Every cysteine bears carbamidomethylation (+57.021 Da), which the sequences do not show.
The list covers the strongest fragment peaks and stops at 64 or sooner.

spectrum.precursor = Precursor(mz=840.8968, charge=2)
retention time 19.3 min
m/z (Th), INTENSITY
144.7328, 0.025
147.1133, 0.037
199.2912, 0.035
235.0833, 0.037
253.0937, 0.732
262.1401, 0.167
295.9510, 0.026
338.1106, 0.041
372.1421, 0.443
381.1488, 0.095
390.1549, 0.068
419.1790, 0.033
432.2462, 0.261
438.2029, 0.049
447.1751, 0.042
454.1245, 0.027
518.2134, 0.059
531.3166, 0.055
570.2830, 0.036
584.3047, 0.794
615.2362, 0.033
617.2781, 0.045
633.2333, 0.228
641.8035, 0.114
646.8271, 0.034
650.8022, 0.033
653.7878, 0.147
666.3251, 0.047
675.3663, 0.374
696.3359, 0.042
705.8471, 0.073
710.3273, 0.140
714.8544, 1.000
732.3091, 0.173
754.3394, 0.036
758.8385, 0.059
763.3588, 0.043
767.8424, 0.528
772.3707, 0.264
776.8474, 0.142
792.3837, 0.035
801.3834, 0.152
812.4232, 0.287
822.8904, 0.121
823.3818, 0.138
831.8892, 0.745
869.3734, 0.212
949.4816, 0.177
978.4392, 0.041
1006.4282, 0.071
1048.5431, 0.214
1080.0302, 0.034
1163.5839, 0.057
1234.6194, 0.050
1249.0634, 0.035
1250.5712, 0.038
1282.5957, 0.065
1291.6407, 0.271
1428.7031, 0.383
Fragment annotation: 147.1133 = y(1); 235.0833 = b(2)-H2O; 253.0937 = b(2); 262.1401 = y(2); 372.1421 = b(3)-H2O; 390.1549 = b(3); 419.1790 = a(4); 432.2462 = y(4); 447.1751 = b(4); 518.2134 = b(5); 531.3166 = y(5); 615.2362 = b(6)-H2O; 633.2333 = b(6); 653.7878 = b(13)++; 675.3663 = y(7); 705.8471 = y(14)-H2O++; 710.3273 = b(14)++; 714.8544 = y(14)++; 732.3091 = b(7); 758.8385 = b(15)-H2O++; 763.3588 = y(15)-H2O++; 767.8424 = b(15)++; 772.3707 = y(15)++; 812.4232 = y(8); 831.8892 = prec-H2O++; 869.3734 = b(8); 949.4816 = y(9); 1006.4282 = b(9); 1048.5431 = y(10); 1163.5839 = y(11); 1234.6194 = y(12); 1291.6407 = y(13); 1428.7031 = y(14)
Possible peptides:
1) HDHGADVHHGSVGLDK | secure, 99%
Mods: none | Monoisotopic mass: 1679.7764 Da | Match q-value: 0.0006 | Protein: Multiple coagulation factor deficiency protein 2 homolog (Mcfd2, Q8K5B2) | Position in protein: 27-42 | Taxon: Mus musculus | Neutral mass: 1679.779 Da | Order not shown by the fragments: G10-S11

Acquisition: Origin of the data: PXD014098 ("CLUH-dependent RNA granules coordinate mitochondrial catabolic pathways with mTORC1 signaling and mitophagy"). The sample derives from Mus musculus. Sample details: material: primary hepatocytes; genotype: liver-specific Cluh knockout. The digesting enzyme was trypsin. Spectra were acquired by HCD fragmentation; the instrument was Q Exactive.